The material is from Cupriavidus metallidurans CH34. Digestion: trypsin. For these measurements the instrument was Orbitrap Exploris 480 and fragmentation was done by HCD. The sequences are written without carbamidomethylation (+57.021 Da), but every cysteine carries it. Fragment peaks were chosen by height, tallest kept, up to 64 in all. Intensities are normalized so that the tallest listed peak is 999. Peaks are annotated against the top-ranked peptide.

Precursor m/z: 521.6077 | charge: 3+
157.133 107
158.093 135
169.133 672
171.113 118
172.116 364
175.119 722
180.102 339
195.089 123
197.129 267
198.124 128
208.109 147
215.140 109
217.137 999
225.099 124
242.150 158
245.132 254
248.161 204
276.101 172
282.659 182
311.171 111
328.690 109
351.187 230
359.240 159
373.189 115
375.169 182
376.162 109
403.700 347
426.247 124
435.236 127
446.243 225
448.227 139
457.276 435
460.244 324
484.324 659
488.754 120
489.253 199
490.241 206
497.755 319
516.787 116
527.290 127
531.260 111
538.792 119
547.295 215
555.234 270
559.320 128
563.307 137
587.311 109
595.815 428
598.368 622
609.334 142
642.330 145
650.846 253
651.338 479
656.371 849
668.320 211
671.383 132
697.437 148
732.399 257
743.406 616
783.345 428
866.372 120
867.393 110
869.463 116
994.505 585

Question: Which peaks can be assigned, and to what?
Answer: 175.119 y1 | 359.240 y3 | 559.320 y5 | 656.371 y6 | 328.690 y6²⁺ | 743.406 y7 | 994.505 y10 | 497.755 y10²⁺ | 547.295 y11²⁺ | 595.815 y12²⁺ | 245.132 b2 | 373.189 b3 | 158.093 y1-NH3 | 460.244 y9-H2O²⁺ | 488.754 y10-H2O²⁺ | 650.846 y13-H2O²⁺ | 651.338 y13-NH3²⁺ | 217.137 a2 | 169.133 internal-PV-CO | 195.089 internal-GH | 197.129 internal-PV | 225.099 internal-HS | 242.150 internal-LQ | 311.171 internal-PVGG | 448.227 internal-PVGGH

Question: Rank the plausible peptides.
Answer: MLQPVGGHSPAEALR
Match confidence: very high, 99%
Also possible: none

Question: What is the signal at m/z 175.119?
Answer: Identity of m/z 175.119: y1 - the last residue (R), charge 1+.

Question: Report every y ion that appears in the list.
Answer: y1, y3, y5, y6, y7, y10, y11 and y12.

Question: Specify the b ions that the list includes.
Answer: b2 and b3.

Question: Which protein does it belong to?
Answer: Transferase/phosphorylase (Rmet_0274, Q1LRR6), residues 196 to 210.